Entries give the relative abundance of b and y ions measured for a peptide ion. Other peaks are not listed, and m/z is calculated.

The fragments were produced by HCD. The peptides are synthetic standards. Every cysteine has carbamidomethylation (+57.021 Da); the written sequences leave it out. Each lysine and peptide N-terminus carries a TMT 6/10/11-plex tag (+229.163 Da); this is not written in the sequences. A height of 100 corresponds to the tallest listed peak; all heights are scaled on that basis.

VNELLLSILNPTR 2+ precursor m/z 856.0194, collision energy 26
175.12[35] y1; 329.24[100] b1; 373.22[52] y3; 443.28[18] b2; 487.26[28] y4; 572.32[60] b3;
600.35[24] y5; 685.41[52] b4; 713.43[16] y6; 798.49[62] b5; 800.46[61] y7; 911.58[54] b6;
913.55[53] y8; 998.61[21] b7; 1026.63[40] y9; 1111.69[13] b8; 1139.71[38] y10; 1224.78[32] b9;
1268.76[12] y11; 1338.82[41] b10; 1382.80[61] y12; 1536.92[10] b12

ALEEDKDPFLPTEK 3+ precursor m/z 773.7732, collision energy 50
301.21[100] b1; 352.21[1] y4++; 376.28[50] y1; 414.29[38] b2; 505.32[20] y2; 543.33[37] b3;
572.83[2] b6++; 588.33[9] y8++; 606.37[18] y3; 630.35[11] b7++; 672.38[15] b4; 703.42[44] y4;
752.41[1] b9++; 787.40[40] b5; 816.50[6] y5; 963.57[2] y6; 972.52[1] b13++; 1060.62[2] y7;
1175.65[1] y8; 1259.69[2] b7

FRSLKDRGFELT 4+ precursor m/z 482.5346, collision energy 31
120.07[45] y1; 233.15[7] y2; 267.17[14] b2++; 364.24[4] b5+++; 377.24[3] b1; 402.59[52] b6+++;
454.62[5] b7+++; 517.63[11] y11+++; 522.65[5] b9+++; 565.66[100] b10+++; 603.36[66] b11+++; 654.38[5] y9++;
697.90[12] y10++; 722.38[15] y6; 847.99[4] b10++

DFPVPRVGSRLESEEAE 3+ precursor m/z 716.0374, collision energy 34
148.06[48] y1; 219.10[24] y2; 345.20[100] b1; 471.27[18] b6++; 492.27[79] b2; 589.32[11] b3;
688.39[43] b4; 729.86[11] y13++; 827.92[20] y15++; 901.46[85] y16++; 964.51[5] b15++; 1106.50[7] y10;
1205.56[10] y11

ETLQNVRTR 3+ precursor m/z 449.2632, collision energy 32
175.12[26] y1; 216.64[2] y3++; 266.17[3] y4++; 276.17[17] y2; 323.19[4] y5++; 359.21[14] b1;
387.22[5] y6++; 432.27[10] y3; 443.76[9] y7++; 460.26[100] b2; 494.29[32] y8++; 531.34[3] y4;
535.81[15] b7++; 573.34[79] b3; 586.34[21] b8++; 645.38[8] y5; 701.40[30] b4; 773.44[4] y6;
815.45[17] b5; 886.52[2] y7; 914.51[3] b6

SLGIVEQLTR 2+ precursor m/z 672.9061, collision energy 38
175.12[100] y1; 276.17[14] y2; 317.20[61] b1; 389.25[11] y3; 430.29[31] b2; 487.31[55] b3;
517.31[54] y4; 600.39[100] b4; 646.35[13] y5; 699.46[69] b5; 745.42[22] y6; 828.50[59] b6;
858.50[9] y7; 915.53[40] y8; 956.56[44] b7; 1028.61[30] y9; 1069.65[10] b8

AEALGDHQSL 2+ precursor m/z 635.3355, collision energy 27
110.07[4] Imm-H; 132.10[2] y1; 347.19[9] y3; 430.25[2] b2; 462.24[22] b7++; 484.25[7] y4;
501.29[3] b3; 526.27[100] b8++; 569.79[51] b9++; 614.37[4] b4; 656.30[3] y6; 671.39[2] b5;
786.42[18] b6; 923.48[18] b7